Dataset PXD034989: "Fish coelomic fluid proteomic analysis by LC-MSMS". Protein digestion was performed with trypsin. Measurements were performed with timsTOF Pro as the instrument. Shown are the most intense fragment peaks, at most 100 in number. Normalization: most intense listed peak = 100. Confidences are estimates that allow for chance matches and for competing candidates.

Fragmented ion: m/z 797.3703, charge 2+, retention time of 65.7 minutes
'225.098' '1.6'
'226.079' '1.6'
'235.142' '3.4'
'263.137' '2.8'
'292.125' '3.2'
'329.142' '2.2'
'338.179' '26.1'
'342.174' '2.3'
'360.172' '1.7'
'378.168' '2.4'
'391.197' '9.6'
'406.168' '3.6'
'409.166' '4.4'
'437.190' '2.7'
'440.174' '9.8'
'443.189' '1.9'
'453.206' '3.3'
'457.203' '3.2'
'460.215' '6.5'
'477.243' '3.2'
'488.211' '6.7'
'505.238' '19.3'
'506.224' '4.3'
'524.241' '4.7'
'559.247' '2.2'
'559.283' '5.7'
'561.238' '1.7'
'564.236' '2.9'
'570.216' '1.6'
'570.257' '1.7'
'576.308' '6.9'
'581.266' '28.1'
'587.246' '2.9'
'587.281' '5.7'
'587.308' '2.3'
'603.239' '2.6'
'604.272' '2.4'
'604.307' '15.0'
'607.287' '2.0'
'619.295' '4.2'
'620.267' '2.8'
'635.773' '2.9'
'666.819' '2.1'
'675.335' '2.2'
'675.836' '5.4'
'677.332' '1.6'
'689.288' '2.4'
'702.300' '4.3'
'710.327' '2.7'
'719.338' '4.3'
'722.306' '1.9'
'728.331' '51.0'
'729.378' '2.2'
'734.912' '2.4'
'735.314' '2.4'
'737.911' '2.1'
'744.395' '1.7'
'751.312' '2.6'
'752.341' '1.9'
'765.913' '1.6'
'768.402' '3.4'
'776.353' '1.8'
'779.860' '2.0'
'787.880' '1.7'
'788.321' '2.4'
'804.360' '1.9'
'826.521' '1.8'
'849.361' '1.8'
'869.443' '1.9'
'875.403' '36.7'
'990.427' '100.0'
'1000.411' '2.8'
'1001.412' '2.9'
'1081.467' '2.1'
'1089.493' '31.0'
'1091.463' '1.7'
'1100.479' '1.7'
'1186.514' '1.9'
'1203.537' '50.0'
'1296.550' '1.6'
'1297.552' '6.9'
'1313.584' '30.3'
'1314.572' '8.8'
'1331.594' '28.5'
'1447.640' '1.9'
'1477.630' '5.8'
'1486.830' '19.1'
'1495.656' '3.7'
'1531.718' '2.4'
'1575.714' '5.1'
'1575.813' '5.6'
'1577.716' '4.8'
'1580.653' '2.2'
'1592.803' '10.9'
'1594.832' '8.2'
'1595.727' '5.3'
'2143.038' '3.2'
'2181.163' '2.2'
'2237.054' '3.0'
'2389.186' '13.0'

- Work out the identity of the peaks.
  a2 at 235.142; b2 at 263.137; internal YQ at 292.125; internal NVD at 329.142; y2 at 338.179; internal QNV at 342.174; b3 at 391.197; internal YQN at 406.168; y3 at 453.206; internal QNVD at 457.203; a4 at 477.243; b4-NH3 at 488.211; b4 at 505.238; y4 at 524.241; y5-NH3 at 564.236; a5 at 576.308; y5 at 581.266; b5-NH3 at 587.281; b5 at 604.307; b6-NH3 at 702.300; y6-H2O at 710.327; b6 at 719.338; y6 at 728.331; y7 at 875.403; y8 at 990.427; y9 at 1089.493; y10-NH3 at 1186.514; y10 at 1203.537; y11-H2O at 1313.584; y11-NH3 at 1314.572; y11 at 1331.594; y12-NH3 at 1477.630

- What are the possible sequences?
  1) VYQNVDFFGADYR [high, 99%]

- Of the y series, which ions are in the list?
  y2, y3, y4, y5, y6, y7, y8, y9, y10 and y11.

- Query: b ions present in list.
  b2, b3, b4, b5 and b6.

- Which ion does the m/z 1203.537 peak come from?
  The peak at m/z 1203.537 is y10: the last 10 residues (NVDFFGADYR), charge 1+.

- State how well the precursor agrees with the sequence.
  The calculated m/z equals 797.3703; accordingly, the error equals +0.1 ppm.